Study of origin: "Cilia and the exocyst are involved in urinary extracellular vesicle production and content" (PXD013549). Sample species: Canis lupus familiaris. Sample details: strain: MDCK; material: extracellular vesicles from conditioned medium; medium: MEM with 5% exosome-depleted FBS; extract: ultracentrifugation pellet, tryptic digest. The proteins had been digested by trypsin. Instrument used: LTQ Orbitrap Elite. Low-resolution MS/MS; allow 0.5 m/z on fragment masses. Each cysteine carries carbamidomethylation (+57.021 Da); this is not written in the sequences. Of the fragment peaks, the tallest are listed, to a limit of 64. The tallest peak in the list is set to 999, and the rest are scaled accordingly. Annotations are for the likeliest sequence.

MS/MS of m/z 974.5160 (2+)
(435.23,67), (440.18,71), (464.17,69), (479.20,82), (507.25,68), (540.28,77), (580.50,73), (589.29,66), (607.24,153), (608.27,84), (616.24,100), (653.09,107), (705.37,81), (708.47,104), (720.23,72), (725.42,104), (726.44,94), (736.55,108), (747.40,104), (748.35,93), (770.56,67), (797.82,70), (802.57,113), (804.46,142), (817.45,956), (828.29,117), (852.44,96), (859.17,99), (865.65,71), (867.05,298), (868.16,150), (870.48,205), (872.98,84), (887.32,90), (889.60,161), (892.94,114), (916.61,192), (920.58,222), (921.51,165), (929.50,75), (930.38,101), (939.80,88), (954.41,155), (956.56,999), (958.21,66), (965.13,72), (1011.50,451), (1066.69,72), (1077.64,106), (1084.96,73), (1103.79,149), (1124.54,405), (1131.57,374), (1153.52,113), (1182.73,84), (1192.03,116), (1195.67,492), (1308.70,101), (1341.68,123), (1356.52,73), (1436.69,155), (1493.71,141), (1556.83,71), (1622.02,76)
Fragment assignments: 479.20 y4; 607.24 y6 +GA; 720.23 y7 +L; 817.45 y8 +P; 954.41 y9 +H; 1011.50 y10 +G; 1124.54 y11 +L; 1195.67 y12 +A; 1308.70 y13 +I; 1436.69 y15 +GA; 1493.71 y16 +G; 747.40 y16^2; 1131.57 b12; 1341.68 b14 +PL; 1556.83 b17 +GAS; 802.57 y17-H2O^2; 920.58 b10-NH3; 725.42 a8; 921.51 b10-NH3 iso1
Candidates, best first:
1. VNIQGGAIALGHPLGASGCR [firm, 99%]
Theoretical neutral mass: 1947.0109 Da | Precursor error: +3.4 ppm | Cleavages seen: 12 of 19 | Protein's organism: Canis lupus | Neutral mass: 1947.017 Da | Stretches of unproven order: V1-Q4, G6-A7, G15-A16, G18-R20